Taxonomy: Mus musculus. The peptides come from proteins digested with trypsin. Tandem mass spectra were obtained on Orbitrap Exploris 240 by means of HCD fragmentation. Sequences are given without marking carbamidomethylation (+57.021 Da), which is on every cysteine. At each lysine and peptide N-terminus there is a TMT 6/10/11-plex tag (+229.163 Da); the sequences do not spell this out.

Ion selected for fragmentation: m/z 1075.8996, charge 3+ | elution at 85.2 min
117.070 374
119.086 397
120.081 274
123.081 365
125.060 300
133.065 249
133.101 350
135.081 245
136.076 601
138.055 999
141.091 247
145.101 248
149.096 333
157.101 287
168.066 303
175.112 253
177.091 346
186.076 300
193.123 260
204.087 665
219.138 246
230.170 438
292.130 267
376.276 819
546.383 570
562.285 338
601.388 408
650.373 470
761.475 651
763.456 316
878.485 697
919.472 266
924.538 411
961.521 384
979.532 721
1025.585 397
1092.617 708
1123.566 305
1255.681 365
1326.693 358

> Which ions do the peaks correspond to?
376.276 -> y1, 979.532 -> b7, 1092.617 -> b8, 878.485 -> b6, 761.475 -> y5, 136.076 -> Imm-Y, 546.383 -> y3, 650.373 -> b4, 230.170 -> intact tag, 924.538 -> y6, 1025.585 -> y7, 961.521 -> b7-H2O, 1255.681 -> b9, 1326.693 -> y9, 763.456 -> b5, 292.130 -> YQ internal

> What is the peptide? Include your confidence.
YGSIIDTIYQASGSTIDWTYSQGIK
P(correct): 0.99

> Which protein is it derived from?
Carboxypeptidase A1 (Cpa1, Q7TPZ8), residues 350 to 374.

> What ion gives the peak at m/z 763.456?
m/z 763.456 = b5; the first 5 residues (YGSII), charge 1+.